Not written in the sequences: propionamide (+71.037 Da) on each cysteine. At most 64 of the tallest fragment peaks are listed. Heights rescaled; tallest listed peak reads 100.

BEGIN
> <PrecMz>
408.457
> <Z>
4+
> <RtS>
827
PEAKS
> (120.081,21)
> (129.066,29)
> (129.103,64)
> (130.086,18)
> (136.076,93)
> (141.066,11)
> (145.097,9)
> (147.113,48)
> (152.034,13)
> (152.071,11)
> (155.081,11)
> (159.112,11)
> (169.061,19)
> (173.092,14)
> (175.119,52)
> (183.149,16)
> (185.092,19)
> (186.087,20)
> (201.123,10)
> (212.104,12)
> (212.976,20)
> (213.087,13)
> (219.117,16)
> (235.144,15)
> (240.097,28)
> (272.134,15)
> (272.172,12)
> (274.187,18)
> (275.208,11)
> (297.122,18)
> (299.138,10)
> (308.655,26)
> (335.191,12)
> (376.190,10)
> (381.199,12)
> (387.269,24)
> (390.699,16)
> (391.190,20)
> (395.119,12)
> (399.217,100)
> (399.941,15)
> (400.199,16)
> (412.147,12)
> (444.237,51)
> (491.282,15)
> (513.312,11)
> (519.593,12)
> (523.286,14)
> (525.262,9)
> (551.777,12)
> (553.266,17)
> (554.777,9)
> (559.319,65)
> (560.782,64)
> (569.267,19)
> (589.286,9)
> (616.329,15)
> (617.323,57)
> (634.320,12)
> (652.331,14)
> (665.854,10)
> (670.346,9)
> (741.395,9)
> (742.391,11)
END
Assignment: GQDPLADRGEKETSK, probability 99%
Modified residues: none; Molecular formula: C66H111N21O27; Explained intensity: 28%; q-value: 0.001; Protein's organism: Bos taurus
Peak identities: y1 (147.113), y3 (335.191), y9(2+) (525.262), y10(2+) (560.782), y11(2+) (617.323), y12(2+) (665.854), y12(3+) (444.237), b2 (186.087), y1-H2O (129.103), y1-NH3 (130.086), y10-H2O(2+) (551.777), b2-NH3 (169.061)

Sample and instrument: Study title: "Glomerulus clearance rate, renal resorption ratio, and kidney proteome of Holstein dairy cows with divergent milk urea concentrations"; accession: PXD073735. Species of origin: Bos taurus. Experimental condition: strain: German Holstein; material: kidney cortex and medulla; medium: total mixed ration, 15% crude protein. Digestion enzyme: trypsin. Instrument: Q Exactive HF.